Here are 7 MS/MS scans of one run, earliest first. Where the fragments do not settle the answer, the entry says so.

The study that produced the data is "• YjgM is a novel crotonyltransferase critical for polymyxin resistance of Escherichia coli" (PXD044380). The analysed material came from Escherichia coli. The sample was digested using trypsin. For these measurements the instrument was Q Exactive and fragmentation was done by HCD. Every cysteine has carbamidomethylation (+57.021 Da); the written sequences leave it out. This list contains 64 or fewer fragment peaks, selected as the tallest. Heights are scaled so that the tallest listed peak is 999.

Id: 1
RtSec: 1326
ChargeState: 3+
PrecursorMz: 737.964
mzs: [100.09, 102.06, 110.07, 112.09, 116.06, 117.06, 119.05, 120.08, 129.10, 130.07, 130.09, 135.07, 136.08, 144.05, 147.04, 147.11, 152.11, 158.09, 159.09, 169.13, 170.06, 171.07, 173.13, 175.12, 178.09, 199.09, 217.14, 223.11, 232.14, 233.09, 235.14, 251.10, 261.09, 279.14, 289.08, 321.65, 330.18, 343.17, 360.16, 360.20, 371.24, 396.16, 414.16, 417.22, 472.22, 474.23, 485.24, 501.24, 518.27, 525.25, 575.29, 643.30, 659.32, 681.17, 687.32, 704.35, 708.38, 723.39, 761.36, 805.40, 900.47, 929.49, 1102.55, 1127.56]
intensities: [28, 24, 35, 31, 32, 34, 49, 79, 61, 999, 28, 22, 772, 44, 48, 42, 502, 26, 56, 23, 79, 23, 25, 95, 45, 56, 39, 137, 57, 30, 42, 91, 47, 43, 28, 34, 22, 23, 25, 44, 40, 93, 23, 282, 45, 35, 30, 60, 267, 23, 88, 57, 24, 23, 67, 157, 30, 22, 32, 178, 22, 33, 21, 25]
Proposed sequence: unassigned

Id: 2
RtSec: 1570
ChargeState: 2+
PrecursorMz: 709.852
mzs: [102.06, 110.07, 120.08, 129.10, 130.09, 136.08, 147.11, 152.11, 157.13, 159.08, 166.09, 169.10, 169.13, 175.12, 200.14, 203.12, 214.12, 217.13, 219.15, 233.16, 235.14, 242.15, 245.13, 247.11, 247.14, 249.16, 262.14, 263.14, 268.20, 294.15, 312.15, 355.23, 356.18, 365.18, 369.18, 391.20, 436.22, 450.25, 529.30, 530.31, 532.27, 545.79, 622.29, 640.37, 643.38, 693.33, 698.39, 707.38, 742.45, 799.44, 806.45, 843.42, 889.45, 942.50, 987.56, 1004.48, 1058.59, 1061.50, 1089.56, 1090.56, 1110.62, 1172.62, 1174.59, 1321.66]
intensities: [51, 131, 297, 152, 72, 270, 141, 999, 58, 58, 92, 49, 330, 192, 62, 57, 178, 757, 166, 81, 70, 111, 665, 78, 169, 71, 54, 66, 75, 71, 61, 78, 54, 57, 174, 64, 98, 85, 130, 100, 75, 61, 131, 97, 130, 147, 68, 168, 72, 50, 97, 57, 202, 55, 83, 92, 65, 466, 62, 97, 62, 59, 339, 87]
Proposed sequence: no reliable match

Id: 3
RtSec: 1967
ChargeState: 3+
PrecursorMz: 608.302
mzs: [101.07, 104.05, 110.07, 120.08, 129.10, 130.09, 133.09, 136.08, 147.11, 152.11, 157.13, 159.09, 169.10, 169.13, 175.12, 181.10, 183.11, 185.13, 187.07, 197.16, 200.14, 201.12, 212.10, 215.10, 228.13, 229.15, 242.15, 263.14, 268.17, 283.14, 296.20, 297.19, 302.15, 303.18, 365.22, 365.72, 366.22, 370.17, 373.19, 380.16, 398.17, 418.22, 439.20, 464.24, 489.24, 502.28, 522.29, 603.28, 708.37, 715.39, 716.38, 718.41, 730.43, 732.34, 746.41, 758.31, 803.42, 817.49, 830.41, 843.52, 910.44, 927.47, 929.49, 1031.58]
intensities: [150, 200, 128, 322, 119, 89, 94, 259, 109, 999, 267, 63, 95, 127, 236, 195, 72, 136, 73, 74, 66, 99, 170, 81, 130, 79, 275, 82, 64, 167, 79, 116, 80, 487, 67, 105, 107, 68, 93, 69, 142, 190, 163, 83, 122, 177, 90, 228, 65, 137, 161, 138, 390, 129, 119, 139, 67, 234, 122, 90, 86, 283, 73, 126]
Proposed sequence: no peptide assigned

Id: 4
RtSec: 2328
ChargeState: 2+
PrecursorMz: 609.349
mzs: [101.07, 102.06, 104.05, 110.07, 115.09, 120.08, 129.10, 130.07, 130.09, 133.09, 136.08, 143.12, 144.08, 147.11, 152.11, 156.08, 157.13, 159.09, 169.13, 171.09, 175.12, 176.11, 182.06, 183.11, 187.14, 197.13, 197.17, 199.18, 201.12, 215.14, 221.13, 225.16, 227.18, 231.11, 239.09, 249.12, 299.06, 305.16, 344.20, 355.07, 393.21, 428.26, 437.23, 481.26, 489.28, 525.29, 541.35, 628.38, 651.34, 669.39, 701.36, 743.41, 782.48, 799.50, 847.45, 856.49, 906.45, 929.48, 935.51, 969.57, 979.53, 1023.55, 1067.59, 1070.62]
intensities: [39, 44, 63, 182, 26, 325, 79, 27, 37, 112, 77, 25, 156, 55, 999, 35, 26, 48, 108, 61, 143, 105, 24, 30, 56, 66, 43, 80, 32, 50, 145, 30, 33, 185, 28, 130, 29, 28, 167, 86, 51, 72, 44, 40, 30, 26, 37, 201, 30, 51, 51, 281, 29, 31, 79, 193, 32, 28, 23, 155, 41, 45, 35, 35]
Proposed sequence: none found

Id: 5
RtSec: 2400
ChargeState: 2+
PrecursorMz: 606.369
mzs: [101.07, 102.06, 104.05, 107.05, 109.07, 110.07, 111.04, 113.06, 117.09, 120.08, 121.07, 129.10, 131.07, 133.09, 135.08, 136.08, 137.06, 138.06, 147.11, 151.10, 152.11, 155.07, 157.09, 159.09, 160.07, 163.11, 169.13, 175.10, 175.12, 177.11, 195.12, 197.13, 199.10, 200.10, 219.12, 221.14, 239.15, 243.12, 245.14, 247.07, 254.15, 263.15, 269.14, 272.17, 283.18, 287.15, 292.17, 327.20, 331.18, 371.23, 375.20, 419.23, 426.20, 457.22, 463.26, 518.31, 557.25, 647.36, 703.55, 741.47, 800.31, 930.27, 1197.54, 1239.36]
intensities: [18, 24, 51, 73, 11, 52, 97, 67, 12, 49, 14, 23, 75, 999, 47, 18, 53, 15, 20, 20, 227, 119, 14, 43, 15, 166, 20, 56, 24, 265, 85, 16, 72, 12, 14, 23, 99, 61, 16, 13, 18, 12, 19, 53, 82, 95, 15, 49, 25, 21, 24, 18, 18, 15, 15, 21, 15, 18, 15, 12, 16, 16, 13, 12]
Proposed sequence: none found

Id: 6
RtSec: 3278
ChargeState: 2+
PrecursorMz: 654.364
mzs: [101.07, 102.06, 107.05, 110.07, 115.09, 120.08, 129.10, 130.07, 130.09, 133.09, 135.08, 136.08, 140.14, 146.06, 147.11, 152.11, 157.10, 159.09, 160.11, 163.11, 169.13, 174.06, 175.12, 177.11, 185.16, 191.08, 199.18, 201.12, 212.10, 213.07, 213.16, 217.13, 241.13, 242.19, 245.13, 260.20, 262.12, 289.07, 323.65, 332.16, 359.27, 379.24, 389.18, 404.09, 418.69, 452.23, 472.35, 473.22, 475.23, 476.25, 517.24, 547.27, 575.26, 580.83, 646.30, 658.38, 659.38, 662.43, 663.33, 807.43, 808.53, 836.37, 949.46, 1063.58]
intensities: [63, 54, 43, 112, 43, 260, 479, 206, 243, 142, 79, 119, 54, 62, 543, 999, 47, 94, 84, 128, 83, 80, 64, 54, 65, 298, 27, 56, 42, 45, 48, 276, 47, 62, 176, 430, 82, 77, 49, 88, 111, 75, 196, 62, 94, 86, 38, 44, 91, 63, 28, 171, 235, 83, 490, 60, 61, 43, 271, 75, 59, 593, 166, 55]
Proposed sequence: no reliable match

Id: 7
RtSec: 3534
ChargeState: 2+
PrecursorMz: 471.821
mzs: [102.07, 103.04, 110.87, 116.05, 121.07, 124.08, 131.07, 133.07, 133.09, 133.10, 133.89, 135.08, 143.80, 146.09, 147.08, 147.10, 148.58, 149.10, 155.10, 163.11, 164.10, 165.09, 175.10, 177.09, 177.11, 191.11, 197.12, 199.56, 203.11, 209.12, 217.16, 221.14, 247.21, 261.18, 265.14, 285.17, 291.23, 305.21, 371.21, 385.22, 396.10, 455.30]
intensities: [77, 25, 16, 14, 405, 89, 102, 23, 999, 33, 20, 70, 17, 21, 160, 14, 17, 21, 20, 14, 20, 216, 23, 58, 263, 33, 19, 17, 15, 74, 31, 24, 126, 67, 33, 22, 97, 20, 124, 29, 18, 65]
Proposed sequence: no confident match